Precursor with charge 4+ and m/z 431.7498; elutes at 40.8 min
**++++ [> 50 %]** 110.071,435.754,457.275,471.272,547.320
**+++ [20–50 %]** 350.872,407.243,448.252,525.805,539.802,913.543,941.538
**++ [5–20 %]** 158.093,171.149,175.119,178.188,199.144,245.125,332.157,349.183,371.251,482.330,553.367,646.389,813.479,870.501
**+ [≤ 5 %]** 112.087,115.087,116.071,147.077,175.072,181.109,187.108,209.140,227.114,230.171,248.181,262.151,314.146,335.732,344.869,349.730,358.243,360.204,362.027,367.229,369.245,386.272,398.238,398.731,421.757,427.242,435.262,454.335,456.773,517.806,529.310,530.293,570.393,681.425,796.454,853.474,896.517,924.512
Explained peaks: 175.119 (y1), 262.151 (y2), 349.183 (y3), 448.252 (y4), 547.320 (y5), 646.389 (y6), 386.272 (b1), 570.393 (b3), 349.730 (b4(2+)), 813.479 (b5), 407.243 (b5(2+)), 870.501 (b6), 435.754 (b6(2+)), 941.538 (b7), 471.272 (b7(2+)), 539.802 (b8(2+)), 360.204 (b8(3+)), 158.093 (y1-17), 245.125 (y2-17), 332.157 (y3-17), 529.310 (y5-18), 530.293 (y5-17), 482.330 (b2-17), 553.367 (b3-17), 681.425 (b4-17), 796.454 (b5-17), 398.238 (b5-18(2+)), 398.731 (b5-17(2+)), 853.474 (b6-17), 924.512 (b7-17), 913.543 (a7), 147.077 (int(SS-28)), 171.149 (int(VV-28)), 175.072 (int(SS)), 187.108 (int(VS)), 199.144 (int(VV)), 110.071 (imm H), 112.087 (imm R-17), 230.171 (tag ion)
Sequences that fit: {"(+229.16)-RLAQDGAHVVVSSR": 0.99}
Modifications: a TMT 6/10/11-plex tag on the N-terminus; Error: +0.5 ppm; Explained intensity: 78%; Backbone bonds with an ion: 12 of 13; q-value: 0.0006; Taxon: Homo sapiens; Stretches of unproven order: L2-A3

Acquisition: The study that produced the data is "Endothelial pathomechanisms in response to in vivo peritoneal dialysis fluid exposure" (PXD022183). Sample from Homo sapiens. Protein digestion was performed with trypsin. Fragment spectra were generated by HCD and measured on Q Exactive.